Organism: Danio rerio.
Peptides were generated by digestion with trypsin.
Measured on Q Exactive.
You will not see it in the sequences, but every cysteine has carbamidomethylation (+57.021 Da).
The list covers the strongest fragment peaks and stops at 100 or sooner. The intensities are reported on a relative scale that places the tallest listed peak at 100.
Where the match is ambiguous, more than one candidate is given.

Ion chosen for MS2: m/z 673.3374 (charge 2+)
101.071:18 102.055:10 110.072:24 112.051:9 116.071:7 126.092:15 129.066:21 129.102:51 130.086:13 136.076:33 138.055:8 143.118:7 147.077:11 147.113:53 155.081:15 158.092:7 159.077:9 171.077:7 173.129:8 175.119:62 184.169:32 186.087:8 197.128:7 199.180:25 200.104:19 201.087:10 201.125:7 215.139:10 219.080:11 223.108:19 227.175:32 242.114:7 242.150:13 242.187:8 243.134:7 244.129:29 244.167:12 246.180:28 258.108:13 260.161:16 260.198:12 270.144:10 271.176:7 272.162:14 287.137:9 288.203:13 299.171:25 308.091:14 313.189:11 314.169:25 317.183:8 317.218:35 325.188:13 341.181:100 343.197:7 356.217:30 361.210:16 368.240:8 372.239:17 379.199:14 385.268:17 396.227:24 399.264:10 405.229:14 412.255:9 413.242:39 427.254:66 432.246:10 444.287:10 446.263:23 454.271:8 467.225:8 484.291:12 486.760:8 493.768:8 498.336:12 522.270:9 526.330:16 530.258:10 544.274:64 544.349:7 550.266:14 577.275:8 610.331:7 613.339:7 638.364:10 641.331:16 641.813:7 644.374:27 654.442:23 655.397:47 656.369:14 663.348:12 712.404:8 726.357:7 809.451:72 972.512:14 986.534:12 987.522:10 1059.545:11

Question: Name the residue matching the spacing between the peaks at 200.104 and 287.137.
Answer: Peak-to-peak difference 87.033; matches serine (S), residue mass 87.032.

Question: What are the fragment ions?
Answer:
101.071: a2
102.055: immonium E
110.072: immonium H
129.066: b2
129.102: y1-H2O
130.086: y1-NH3
136.076: immonium Y
147.113: y1
200.104: b3
242.187: y2-H2O
260.198: y2
287.137: b4
396.227: y7-H2O 2+
405.229: y7 2+
467.225: internal-ESHI
484.291: y4
486.760: y8 2+
550.266: internal-PVESH
613.339: y5
663.348: internal-PVESHI
712.404: y6
809.451: y7
972.512: y8
1059.545: y9

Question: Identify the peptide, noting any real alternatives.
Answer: GAASSYPVESHIK
Certainty: very likely